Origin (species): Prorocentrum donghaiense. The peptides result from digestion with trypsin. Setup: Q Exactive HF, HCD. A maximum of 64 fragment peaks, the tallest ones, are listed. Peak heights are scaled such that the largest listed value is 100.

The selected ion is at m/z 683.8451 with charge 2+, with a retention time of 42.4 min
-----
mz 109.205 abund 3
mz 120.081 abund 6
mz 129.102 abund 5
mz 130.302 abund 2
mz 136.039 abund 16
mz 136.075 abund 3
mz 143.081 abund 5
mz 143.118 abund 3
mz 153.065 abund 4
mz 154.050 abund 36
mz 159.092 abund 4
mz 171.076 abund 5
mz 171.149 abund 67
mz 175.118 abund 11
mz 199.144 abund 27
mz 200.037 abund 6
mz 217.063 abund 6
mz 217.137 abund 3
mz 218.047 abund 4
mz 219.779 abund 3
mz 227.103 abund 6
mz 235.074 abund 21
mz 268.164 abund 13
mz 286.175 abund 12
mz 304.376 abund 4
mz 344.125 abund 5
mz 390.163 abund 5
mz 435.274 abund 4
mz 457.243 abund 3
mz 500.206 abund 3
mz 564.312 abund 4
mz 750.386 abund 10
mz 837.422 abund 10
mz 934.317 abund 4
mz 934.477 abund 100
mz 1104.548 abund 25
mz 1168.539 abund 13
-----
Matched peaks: 120.081 = F immonium, 159.092 = W immonium, 171.149 = a2, 175.118 = y1, 199.144 = b2, 217.063 = SM(+15.99)-H2O internal, 235.074 = SM(+15.99) internal, 268.164 = b3-H2O, 286.175 = b3, 435.274 = y3, 564.312 = y4, 750.386 = y5, 837.422 = y6, 934.477 = y7, 1104.548 = y9-CH4SO, 1168.539 = y9
Candidate: VVSM(+15.99)PSWELFR 99%
PTMs: oxidation on M4; Molecular formula: C63H95N15O17S; Precursor mass error: +0.4 ppm; Intensity explained: 72%; Backbone bonds with an ion: 8 of 10; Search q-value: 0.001; Measured neutral mass: 1365.676 Da